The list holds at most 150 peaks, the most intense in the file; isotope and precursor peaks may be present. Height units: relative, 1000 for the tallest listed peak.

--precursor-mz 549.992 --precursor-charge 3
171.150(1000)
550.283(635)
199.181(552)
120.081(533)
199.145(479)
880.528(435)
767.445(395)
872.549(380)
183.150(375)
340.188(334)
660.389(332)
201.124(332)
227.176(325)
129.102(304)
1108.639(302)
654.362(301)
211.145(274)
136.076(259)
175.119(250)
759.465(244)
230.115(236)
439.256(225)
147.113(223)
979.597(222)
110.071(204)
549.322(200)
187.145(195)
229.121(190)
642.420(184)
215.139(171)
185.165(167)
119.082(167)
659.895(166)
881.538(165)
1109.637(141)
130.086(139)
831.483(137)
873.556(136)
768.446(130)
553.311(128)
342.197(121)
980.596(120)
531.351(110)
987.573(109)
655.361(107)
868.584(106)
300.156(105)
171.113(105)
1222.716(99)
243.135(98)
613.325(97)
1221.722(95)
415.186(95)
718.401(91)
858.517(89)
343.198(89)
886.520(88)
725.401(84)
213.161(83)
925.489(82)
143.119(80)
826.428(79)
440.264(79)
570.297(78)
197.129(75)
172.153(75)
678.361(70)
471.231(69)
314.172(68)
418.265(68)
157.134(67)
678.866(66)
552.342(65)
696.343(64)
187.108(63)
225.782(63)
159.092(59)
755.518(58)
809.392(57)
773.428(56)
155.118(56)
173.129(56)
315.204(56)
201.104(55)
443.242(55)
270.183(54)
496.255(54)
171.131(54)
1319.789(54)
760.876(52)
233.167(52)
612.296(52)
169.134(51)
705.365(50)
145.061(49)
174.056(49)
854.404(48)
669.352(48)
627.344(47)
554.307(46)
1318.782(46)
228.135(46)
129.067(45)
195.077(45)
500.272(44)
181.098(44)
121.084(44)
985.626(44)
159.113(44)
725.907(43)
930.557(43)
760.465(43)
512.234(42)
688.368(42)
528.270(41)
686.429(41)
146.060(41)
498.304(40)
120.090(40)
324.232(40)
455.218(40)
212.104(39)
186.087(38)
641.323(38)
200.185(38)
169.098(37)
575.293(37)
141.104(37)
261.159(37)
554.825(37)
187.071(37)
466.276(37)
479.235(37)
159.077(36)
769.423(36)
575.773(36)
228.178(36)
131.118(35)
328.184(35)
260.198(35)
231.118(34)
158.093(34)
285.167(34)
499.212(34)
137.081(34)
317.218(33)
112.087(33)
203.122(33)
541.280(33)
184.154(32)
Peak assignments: 175.119 = y1; 466.276 = y3; 553.311 = y4; 654.362 = y5; 767.445 = y6; 880.528 = y7; 979.597 = y8; 1108.639 = y9; 554.825 = y9++; 1221.722 = y10; 1318.782 = y11; 659.895 = y11++; 440.264 = y11+++; 199.145 = b2; 158.093 = y1-NH3; 171.150 = a2; 340.188 = int. PLE; 439.256 = int. PLEV; 471.231 = int. MPLE; 552.342 = int. PLEVI; 112.087 = immonium R-NH3; 136.076 = immonium Y; 137.081 = immonium Y isotope; 172.153 = a2 isotope; 655.361 = y5 isotope; 768.446 = y6 isotope; 881.538 = y7 isotope; 980.596 = y8 isotope; 1109.637 = y9 isotope; 1222.716 = y10 isotope; 1319.789 = y11 isotope
Proposed sequence: VVMPLEVILTSYKR [90%]
Modified residues: none
Monoisotopic mass: 1646.9429 Da
Matched intensity: 33%
Bond coverage: 11 of 13
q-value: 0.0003
Order not shown by the fragments: Y12-K13

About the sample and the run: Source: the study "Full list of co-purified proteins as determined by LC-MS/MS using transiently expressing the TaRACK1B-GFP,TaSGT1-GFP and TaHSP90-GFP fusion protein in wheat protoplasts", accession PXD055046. Organism: Triticum aestivum. Conditions of this sample: material: protoplasts; genotype: transient expression of TaSGT1-GFP; treatment: bait TaSGT1-GFP; time: 16 h after transfection; extract: immunoprecipitation eluate. The digesting enzyme was trypsin. Fragmentation | HCD.